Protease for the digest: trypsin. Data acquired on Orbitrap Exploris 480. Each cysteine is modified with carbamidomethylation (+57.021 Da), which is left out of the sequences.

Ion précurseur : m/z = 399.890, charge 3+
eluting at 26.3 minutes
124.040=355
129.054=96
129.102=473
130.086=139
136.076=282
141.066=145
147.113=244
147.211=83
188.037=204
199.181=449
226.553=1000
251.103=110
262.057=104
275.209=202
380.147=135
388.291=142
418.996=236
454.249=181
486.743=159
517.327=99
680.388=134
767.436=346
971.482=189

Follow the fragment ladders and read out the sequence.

The uncharged mass of the precursor at m/z 399.890 (3+) is 1196.648 Da.

y ions: C-terminus first, starting mass water plus a proton (19.018):
y1 147.113: +128.095 = K
y2 275.209: +128.096 = K
y3 388.291: +113.082 = L/I
y4 517.327: +129.036 = E
y5 680.388: +163.061 = Y
y6 767.436: +87.048 = S
y8 971.482: +204.046 = a gap that could be G + M(+15.99)
The last y ion falls 226.17 short of MH+, which corresponds to a gap consistent with L/I + L/I

These singly charged ions give only part of the sequence: [226.17][204.046]SYELKK. Read L as L or I.

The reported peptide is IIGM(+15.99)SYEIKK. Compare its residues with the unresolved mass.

226.17 = II (calculated 226.168)
204.046 = GM(+15.99) (calculated 204.057)
The whole peptide comes to 1196.647 Da, against 1196.648 measured.

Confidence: 0.99
Matched peaks: 129.102 y(1)-18, 130.086 y(1)-17, 136.076 imm(Y), 147.113 y(1), 199.181 a(2), 251.103 SY internal, 275.209 y(2), 380.147 SYE internal, 388.291 y(3), 517.327 y(4), 680.388 y(5), 767.436 y(6), 971.482 y(8)